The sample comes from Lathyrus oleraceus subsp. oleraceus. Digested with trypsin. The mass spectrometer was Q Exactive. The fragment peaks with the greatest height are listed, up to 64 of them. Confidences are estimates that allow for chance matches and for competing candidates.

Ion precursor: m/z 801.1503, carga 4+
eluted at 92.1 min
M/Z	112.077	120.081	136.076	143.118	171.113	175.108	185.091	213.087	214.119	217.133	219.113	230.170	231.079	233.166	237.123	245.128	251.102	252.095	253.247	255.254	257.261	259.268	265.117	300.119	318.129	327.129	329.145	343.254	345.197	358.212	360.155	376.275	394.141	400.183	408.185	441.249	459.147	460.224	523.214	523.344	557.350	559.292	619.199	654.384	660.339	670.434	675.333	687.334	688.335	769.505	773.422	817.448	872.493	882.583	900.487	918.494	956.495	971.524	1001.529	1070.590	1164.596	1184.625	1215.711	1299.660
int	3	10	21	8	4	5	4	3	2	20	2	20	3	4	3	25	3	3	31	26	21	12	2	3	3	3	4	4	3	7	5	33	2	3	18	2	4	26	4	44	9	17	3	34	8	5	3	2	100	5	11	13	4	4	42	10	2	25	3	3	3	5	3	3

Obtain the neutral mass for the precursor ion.
Subtract 1.00728 from the m/z and multiply the result by 4: 3200.572 Da.

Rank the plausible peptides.
[TMT6plex]-DDVELVAVNDPFITTDYM[Oxidation]TYMFK[TMT6plex] - confident

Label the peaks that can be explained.
m/z 120.081: immonium F
m/z 136.076: immonium Y
m/z 143.118: internal-VA-28
m/z 171.113: internal-VA
m/z 185.091: internal-DP-28
m/z 213.087: internal-DP
m/z 214.119: internal-VN
m/z 217.133: internal-PF-28
m/z 230.170: intact tag
m/z 237.123: internal-TY-28
m/z 245.128: internal-PF
m/z 265.117: internal-TY
m/z 300.119: internal-TTD-18
m/z 318.129: internal-TTD
m/z 327.129: internal-NDP
m/z 329.145: internal-VND
m/z 345.197: b1
m/z 358.212: internal-PFI
m/z 360.155: internal-DPF
m/z 376.275: y1
m/z 400.183: internal-AVND
m/z 460.224: b2
m/z 523.344: y2
m/z 559.292: b3
m/z 654.384: y3
m/z 660.339: a4
m/z 675.333: internal-PFITTD
m/z 688.335: b4
m/z 817.448: y4
m/z 872.493: a6
m/z 900.487: b6
m/z 918.494: y5
m/z 971.524: b7
m/z 1001.529: y6-64
m/z 1070.590: b8
m/z 1164.596: y7-64
m/z 1184.625: b9
m/z 1299.660: b10

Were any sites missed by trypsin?
No, none.